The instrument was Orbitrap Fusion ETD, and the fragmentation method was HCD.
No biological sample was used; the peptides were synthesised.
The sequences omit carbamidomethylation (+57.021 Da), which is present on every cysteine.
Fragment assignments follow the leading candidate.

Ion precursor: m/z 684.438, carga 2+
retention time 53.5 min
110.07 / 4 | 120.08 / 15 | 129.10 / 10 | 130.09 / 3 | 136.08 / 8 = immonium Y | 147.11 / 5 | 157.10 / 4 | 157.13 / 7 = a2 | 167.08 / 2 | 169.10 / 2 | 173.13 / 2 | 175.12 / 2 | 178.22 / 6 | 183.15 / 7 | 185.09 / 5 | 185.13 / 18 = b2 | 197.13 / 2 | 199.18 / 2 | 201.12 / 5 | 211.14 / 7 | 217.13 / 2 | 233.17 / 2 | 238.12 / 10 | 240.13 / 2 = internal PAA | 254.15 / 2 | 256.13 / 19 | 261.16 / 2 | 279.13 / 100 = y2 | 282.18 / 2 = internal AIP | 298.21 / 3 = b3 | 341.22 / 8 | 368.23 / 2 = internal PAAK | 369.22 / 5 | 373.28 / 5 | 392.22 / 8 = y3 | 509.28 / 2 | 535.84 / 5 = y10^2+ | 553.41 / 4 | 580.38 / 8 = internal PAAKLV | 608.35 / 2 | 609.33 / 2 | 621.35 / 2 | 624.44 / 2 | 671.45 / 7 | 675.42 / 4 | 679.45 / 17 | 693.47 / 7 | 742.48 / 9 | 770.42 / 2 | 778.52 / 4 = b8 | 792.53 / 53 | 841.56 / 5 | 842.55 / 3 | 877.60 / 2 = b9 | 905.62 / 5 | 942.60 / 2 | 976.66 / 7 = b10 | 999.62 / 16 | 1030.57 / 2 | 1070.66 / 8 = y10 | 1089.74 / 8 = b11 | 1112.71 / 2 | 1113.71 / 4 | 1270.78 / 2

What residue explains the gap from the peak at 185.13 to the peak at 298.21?
The residue mass of leucine or isoleucine (L/I) is 113.08, which matches the gap of 113.08.

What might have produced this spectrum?
LAIPAAKLVVLPY
Posterior probability: 0.99

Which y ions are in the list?
y2, y3 and y10.

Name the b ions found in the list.
b2, b3, b8, b9, b10 and b11.

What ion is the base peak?
At m/z 279.13: y2, corresponding to the last 2 residues (PY), charge 1+.